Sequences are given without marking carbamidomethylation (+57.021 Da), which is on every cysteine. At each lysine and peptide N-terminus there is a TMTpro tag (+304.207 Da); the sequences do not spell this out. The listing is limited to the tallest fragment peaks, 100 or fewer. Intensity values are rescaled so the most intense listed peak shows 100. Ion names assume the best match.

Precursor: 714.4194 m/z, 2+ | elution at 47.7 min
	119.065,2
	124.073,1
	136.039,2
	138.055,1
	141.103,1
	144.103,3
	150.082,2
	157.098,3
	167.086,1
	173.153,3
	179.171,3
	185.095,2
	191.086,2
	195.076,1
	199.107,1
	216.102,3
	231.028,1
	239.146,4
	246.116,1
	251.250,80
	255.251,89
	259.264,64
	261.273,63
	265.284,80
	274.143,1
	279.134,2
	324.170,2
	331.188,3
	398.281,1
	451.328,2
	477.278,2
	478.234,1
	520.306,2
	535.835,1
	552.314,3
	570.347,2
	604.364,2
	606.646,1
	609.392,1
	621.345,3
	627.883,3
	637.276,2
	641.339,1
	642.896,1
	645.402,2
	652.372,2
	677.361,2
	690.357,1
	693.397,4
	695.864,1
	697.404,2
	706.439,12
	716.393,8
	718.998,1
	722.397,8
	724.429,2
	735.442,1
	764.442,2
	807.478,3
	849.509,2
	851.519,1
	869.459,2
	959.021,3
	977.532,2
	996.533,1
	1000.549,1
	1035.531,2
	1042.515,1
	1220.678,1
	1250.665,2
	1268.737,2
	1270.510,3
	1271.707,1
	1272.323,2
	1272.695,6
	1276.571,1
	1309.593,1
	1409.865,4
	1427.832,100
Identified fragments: y1 (451.328), y3 (609.392), y4 (706.439), y5 (807.478), b2 (520.306), b3 (621.345), b4 (722.397), b7 (977.532), prec (1427.832)
Proposed peptide: NTTTPSAK 0.90
Modifications: only the fixed ones | Chemical formula: C49[13C]14H108N12[15N]4O20 | Precursor mass error: -2.4 ppm | Explained intensity: 21% | Cleavages seen: 5 of 7 | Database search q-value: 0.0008 | Order not shown by the fragments: N1-T2, S6-A7

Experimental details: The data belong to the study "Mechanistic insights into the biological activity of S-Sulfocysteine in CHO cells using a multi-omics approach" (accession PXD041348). Species sampled: Cricetulus griseus. Recorded for this sample: run type: fraction series; strain: CHO-K1 GS; material: cells; extract: tryptic peptides, high pH reversed-phase fraction; fraction: fraction 3. Proteolysis was carried out with trypsin. The experiment used timsTOF Pro as its mass spectrometer.